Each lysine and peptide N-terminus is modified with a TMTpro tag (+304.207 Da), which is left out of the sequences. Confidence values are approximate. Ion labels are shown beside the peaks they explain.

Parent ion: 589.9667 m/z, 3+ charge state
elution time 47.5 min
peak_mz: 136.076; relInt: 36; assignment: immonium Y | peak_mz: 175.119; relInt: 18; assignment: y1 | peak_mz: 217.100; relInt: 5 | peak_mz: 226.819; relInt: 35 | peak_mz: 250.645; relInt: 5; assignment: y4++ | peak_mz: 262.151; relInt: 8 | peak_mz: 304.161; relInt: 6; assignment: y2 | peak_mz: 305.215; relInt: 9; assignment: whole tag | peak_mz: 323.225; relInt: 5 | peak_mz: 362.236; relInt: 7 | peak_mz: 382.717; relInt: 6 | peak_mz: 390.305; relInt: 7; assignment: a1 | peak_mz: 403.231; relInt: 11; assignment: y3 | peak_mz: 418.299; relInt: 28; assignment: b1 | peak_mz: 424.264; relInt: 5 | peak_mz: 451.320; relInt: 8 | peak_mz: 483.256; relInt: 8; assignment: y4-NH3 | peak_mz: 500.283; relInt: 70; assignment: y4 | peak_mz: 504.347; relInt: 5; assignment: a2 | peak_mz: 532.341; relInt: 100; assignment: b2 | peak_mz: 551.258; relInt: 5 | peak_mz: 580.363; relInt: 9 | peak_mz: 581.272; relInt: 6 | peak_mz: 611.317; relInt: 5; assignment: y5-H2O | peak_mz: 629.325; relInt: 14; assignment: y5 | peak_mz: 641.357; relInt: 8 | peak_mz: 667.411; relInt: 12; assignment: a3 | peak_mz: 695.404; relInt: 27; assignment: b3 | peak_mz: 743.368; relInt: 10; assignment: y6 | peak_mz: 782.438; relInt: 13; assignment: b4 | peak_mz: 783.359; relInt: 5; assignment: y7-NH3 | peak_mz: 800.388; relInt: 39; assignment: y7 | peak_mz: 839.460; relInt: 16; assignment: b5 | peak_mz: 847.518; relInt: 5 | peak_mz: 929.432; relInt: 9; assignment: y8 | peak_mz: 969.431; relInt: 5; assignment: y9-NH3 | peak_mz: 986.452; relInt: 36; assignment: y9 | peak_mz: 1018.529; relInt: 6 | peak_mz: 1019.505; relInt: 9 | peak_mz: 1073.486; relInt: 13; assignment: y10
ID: LNYSGEGNEPVER
Est. probability: 99%
PTMs: only the fixed ones
Calculated monoisotopic mass: 1766.8760 Da
Explained intensity: 80%
Bonds covered: 12 of 12
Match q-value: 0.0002
Observed mass: 1766.878 Da
Order taken from the database: none

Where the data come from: Protease for the digest: trypsin. Instrument for these spectra: Orbitrap Fusion Lumos.